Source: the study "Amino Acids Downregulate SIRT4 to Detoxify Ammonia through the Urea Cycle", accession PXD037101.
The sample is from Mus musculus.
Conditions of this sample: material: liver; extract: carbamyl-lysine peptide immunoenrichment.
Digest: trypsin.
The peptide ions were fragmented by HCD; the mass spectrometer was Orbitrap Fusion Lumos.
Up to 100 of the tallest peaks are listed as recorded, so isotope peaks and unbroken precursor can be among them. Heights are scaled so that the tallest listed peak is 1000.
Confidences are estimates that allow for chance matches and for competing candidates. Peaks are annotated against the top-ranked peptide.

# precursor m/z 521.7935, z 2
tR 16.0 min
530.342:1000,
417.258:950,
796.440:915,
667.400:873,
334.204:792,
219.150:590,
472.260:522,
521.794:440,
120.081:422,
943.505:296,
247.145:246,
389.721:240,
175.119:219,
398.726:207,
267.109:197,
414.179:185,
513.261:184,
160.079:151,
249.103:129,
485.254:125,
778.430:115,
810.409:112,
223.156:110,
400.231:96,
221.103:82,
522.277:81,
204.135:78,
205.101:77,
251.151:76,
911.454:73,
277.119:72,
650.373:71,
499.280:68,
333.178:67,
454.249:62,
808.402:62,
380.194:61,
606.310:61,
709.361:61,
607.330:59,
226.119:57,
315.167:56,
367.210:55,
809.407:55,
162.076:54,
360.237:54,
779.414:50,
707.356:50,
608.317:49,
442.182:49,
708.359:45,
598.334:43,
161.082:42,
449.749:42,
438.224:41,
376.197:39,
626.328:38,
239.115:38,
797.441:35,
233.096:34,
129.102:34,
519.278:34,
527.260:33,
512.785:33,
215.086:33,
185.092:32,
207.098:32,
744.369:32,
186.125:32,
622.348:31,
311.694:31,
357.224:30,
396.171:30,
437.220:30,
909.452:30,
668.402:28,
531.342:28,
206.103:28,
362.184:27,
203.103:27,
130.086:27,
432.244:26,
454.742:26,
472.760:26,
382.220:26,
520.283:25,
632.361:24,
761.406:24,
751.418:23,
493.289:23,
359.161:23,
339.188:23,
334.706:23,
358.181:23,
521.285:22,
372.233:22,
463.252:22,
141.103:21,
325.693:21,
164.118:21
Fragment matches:
| m/z | ion |
|---|---|
| 530.342 | y4 |
| 417.258 | y3 |
| 796.440 | y6 |
| 667.400 | y5 |
| 334.204 | y5²⁺ |
| 219.150 | a2 |
| 472.260 | y7²⁺ |
| 521.794 | prec²⁺ |
| 120.081 | immonium F |
| 943.505 | y7 |
| 247.145 | b2 |
| 389.721 | y6-H2O²⁺ |
| 175.119 | y1 |
| 398.726 | y6²⁺ |
| 267.109 | int(EH) |
| 414.179 | int(FEH) |
| 778.430 | y6-H2O |
| 223.156 | int(HI-CO) |
| 400.231 | y3-NH3 |
| 251.151 | int(HI) |
| 277.119 | int(FE) |
| 650.373 | y5-NH3 |
| 333.178 | b6-H2O²⁺ |
| 380.194 | int(EHI) |
| 360.237 | y2 |
| 779.414 | y6-NH3 |
| 608.317 | b5-H2O |
| 598.334 | a5 |
| 626.328 | b5 |
| 239.115 | int(EH-CO) |
| 797.441 | y6 isotope |
| 527.260 | int(FEHI) |
| 512.785 | prec-H2O²⁺ |
| 668.402 | y5 isotope |
| 531.342 | y4 isotope |
| 362.184 | int(EHI-H2O) |
| 472.760 | y7²⁺ isotope |
| 493.289 | int(HIGK(cam)) |
| 334.706 | y5²⁺ isotope |
| 463.252 | y7-H2O²⁺ |
| 325.693 | y5-NH3²⁺ |
Call: VFEHIGK(cam)R
ID confidence: high
Mods: carbamidomethylation on K7
Molecular formula: C47H75N15O12
Calculated monoisotopic mass: 1041.5720 Da
Cleavages seen: 7 of 7
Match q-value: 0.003
Observed mass: 1041.572 Da
Residues the ladder does not order: none